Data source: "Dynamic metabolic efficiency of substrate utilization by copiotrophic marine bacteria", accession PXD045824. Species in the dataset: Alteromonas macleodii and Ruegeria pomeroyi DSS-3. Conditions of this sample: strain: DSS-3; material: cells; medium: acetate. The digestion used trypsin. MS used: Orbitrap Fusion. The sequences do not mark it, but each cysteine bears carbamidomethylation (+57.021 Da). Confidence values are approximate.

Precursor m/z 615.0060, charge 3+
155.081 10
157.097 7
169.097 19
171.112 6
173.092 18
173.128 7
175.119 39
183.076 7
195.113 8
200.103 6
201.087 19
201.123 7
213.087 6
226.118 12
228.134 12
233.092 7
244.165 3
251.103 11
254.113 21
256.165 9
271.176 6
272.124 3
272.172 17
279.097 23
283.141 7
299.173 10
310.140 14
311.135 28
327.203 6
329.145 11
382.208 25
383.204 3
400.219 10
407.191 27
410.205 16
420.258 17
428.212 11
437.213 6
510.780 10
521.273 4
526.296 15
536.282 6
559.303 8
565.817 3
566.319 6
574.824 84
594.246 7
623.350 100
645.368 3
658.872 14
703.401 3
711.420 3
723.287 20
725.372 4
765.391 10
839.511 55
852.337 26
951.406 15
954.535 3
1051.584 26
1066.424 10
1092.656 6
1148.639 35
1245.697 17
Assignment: EAAGVVAPPPDPQRPLTK
P(correct): 99%
Runners-up: -
Molecular formula: C82H135N23O25
Theoretical neutral mass: 1841.9999 Da
Error: -2.0 ppm
Matched intensity: 68%
Measured neutral mass: 1841.996 Da
Matched peaks: 157.097 -> GV internal; 169.097 -> AP internal; 171.112 -> VA internal; 173.092 -> a2; 183.076 -> b2-18; 195.113 -> PP internal; 200.103 -> AAG internal; 201.087 -> b2; 213.087 -> PD internal; 226.118 -> PQ internal; 228.134 -> AGV internal; 254.113 -> b3-18; 256.165 -> GVV internal; 272.124 -> b3; 299.173 -> AAGV internal; 310.140 -> PPD internal; 311.135 -> b4-18; 327.203 -> AGVV internal; 329.145 -> b4; 400.219 -> a5; 407.191 -> PPPD internal; 410.205 -> b5-18; 420.258 -> y7^2+; 428.212 -> b5; 526.296 -> y9^2+; 565.817 -> y10-18^2+; 574.824 -> y10^2+; 623.350 -> y11^2+; 658.872 -> y12^2+; 839.511 -> y7; 954.535 -> y8; 1051.584 -> y9; 1148.639 -> y10; 1245.697 -> y11
Likely co-fragmented peptide: YDVEECMQR (2+), giving 175.119 -> y1; 279.097 -> b2; 594.246 -> y4; 723.287 -> y5; 852.337 -> y6; 951.406 -> y7; 1066.424 -> y8